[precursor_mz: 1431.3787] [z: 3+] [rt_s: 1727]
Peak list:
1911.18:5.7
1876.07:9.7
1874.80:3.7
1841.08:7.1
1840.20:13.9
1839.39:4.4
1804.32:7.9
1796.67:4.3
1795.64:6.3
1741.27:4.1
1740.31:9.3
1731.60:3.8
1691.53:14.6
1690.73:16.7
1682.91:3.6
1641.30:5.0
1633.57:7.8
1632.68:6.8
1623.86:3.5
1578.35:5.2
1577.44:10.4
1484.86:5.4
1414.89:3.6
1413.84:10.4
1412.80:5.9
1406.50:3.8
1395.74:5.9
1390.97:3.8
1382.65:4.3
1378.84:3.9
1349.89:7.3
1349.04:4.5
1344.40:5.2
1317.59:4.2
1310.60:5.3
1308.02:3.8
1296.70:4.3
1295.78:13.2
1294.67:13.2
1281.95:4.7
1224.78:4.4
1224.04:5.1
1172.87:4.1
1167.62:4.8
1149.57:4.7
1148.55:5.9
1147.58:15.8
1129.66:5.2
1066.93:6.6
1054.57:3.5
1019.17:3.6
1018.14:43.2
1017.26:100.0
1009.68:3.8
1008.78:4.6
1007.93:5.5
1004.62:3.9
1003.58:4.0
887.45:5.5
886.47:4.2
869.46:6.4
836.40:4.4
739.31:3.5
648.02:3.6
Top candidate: unknown
Measured neutral mass: 4291.114 Da

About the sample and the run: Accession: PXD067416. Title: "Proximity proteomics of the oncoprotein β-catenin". Species of origin: Homo sapiens. Sample conditions: strain: HEK293T; material: cells, streptavidin pull-down of biotinylated proteins; treatment: biotin; dose: 50 µM biotin; time: 18 h biotin labelling; medium: DMEM with 10% fetal bovine serum. Proteolysis was carried out with trypsin. Instrument: LTQ Orbitrap Velos, CID. Fragments were measured at unit resolution, so match them within 0.5 m/z.